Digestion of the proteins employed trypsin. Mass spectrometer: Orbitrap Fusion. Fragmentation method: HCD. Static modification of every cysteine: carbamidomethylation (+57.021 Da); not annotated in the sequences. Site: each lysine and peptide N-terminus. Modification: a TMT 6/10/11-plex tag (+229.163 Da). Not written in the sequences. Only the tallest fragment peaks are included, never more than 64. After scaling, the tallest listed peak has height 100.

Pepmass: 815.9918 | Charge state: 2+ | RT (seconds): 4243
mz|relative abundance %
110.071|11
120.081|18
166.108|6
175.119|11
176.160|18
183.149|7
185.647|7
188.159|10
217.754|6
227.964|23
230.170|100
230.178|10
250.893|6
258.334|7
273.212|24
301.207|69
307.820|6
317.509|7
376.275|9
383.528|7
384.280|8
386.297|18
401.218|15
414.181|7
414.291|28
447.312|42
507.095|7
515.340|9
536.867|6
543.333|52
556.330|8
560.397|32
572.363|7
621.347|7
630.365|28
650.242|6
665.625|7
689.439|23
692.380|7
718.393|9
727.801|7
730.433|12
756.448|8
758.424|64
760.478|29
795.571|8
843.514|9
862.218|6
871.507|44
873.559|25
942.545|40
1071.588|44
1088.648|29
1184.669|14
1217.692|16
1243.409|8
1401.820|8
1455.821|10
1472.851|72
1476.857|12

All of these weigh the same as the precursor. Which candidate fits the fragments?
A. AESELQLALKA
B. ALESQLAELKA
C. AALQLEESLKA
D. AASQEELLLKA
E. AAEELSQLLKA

Answer B: ALESQLAELKA. Matched fragment ions of the b and y series: 5 for A, 16 for B, 6 for C, 6 for D and 6 for E.

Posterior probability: 0.99
Matched peaks: 230.170 -> cleaved tag, 273.212 -> a1+, 301.207 -> b1+, 386.297 -> a2+, 414.291 -> b2+, 447.312 -> y2+, 515.340 -> a3+, 543.333 -> b3+, 560.397 -> y3+, 630.365 -> b4+, 689.439 -> y4+, 730.433 -> a5+, 758.424 -> b5+, 760.478 -> y5+, 843.514 -> a6+, 871.507 -> b6+, 873.559 -> y6+, 942.545 -> b7+, 1071.588 -> b8+, 1088.648 -> y8+, 1184.669 -> b9+, 1217.692 -> y9+